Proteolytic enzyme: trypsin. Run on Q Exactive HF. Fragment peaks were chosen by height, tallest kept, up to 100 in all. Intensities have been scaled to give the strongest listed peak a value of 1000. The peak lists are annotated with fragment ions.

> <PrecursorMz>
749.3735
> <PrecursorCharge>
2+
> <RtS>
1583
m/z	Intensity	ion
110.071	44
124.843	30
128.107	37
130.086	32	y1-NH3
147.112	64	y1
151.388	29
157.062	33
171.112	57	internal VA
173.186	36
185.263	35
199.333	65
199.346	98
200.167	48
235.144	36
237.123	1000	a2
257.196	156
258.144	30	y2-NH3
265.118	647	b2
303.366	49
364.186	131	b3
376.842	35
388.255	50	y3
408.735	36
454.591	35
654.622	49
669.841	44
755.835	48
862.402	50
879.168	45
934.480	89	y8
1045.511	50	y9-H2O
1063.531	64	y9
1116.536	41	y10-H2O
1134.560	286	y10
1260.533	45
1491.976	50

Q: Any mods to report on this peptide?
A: None.

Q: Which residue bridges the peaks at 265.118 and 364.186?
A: A gap of 99.068 fits valine (V), residue mass 99.068.

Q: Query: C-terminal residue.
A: Lysine (K)

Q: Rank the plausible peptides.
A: TYVAETSDDKLQK, 99%

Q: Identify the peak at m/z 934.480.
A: Peak m/z 934.480 -> y8: the last 8 residues (TSDDKLQK), charge 1+.

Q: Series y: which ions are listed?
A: y1, y3, y8, y9 and y10.

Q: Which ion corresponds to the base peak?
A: Ion a2 is the peak at m/z 237.123: the first 2 residues (TY), charge 1+, minus CO.

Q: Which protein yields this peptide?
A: Putative beta-arrestin 1 (A0A3Q0KKD3), residues 195 to 207; it is shared, with other genes numbering 1.